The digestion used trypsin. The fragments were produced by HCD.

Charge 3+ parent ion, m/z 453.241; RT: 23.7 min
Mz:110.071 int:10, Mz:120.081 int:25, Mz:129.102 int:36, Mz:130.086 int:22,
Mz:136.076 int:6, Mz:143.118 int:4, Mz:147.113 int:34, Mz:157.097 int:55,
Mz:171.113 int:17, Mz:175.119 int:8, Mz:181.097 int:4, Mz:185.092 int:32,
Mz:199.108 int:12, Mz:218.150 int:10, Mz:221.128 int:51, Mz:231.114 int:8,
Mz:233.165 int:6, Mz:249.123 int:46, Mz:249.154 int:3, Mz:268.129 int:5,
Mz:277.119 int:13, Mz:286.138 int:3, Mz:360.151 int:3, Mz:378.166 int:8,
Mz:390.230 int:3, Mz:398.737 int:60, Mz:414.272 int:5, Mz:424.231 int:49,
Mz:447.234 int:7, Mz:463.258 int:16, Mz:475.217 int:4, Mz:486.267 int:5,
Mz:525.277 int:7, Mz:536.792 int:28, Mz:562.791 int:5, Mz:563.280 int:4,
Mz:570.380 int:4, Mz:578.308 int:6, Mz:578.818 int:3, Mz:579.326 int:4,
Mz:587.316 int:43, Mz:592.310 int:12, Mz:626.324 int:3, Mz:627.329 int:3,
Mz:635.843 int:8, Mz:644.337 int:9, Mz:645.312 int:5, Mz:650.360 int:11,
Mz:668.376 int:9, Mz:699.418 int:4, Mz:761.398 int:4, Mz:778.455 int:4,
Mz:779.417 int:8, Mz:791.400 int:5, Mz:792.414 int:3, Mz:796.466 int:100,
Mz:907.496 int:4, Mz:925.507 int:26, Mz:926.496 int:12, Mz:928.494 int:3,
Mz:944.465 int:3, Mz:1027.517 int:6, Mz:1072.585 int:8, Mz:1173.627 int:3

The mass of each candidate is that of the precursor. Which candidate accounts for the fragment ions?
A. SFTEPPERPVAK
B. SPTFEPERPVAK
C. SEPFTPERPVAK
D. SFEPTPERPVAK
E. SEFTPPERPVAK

B, sequence SPTFEPERPVAK. Matched b and y ions stand at 9 for A, 15 for B, 9 for C, 9 for D and 9 for E.

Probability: 99%
Explained peaks:
m/z 120.081: imm(F)
m/z 129.102: y1-H2O
m/z 130.086: y1-NH3
m/z 143.118: VA-CO internal
m/z 147.113: y1
m/z 157.097: a2
m/z 171.113: VA internal
m/z 181.097: PT-H2O internal
m/z 185.092: b2
m/z 199.108: PT internal
m/z 218.150: y2
m/z 221.128: TF-CO internal
m/z 231.114: TF-H2O internal
m/z 249.123: TF internal
m/z 268.129: b3-H2O
m/z 277.119: FE internal
m/z 286.138: b3
m/z 378.166: TFE internal
m/z 390.230: y7-NH3(2+)
m/z 398.737: y7(2+)
m/z 414.272: y4
m/z 424.231: y11(3+)
m/z 447.234: precursor-H2O(3+)
m/z 463.258: y8(2+)
m/z 475.217: PTFE internal
m/z 536.792: y9(2+)
m/z 578.308: y10-H2O(2+)
m/z 579.326: PERPV internal
m/z 587.316: y10(2+)
m/z 627.329: y11-NH3(2+)
m/z 635.843: y11(2+)
m/z 650.360: PERPVA internal
m/z 699.418: y6
m/z 778.455: y7-H2O
m/z 796.466: y7
m/z 907.496: y8-H2O
m/z 925.507: y8
m/z 1072.585: y9
m/z 1173.627: y10